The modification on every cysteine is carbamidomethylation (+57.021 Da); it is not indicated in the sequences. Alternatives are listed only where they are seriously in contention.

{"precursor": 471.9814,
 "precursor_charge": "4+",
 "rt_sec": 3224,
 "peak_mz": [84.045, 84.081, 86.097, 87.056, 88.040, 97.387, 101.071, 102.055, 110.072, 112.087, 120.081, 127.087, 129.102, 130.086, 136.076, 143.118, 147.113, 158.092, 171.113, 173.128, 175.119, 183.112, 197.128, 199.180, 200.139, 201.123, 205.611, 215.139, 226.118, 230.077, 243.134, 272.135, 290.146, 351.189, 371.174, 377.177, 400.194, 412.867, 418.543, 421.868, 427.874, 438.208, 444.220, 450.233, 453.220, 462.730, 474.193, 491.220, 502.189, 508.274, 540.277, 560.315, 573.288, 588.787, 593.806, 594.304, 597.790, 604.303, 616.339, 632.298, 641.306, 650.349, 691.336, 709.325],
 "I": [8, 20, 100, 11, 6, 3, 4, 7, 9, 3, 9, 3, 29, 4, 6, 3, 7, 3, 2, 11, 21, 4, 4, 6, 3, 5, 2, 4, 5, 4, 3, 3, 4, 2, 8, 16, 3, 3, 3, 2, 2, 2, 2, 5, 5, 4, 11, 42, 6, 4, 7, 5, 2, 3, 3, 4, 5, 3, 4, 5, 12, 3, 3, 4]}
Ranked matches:
  DKGHDGVKELDSLNSDR | 0.99
Calculated monoisotopic mass: 1883.8973 Da; Precursor mass error: -0.4 ppm; Backbone bonds with an ion: 9 of 16; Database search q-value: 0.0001; Source protein: D-beta-hydroxybutyrate dehydrogenase, mitochondrial (BDH1, Q02338); Protein positions: 90-106; Stretches of unproven order: D1-H4, D5-V7, K8-L10
Annotation: imm(E-H2O) at 84.045 | imm(K-NH3) at 84.081 | imm(L/I) at 86.097 | imm(N) at 87.056 | a1 at 88.040 | imm(E) at 102.055 | imm(H) at 110.072 | imm(R-NH3) at 112.087 | y1-NH3 at 158.092 | internal-SL-CO at 173.128 | y1 at 175.119 | internal-SL-H2O at 183.112 | internal-SL at 201.123 | internal-EL-CO at 215.139 | b2-H2O at 226.118 | internal-EL at 243.134 | y2-H2O at 272.135 | y2 at 290.146 | y3 at 377.177 | b12+++ at 427.874 | b4 at 438.208 | y4-NH3 at 474.193 | y4 at 491.220 | b10++ at 540.277 | b11++ at 597.790 | y5 at 604.303 | b12-H2O++ at 632.298 | b12++ at 641.306 | y6 at 691.336 | b7 at 709.325

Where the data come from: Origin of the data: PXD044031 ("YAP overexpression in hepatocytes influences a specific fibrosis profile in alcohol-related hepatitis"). Source species: Homo sapiens. Sample conditions: material: liver tissue; extract: insoluble fraction (RIPA pellet re-extraction). Peptides were generated by digestion with trypsin. Note that the data were acquired on Q Exactive Plus with HCD fragmentation.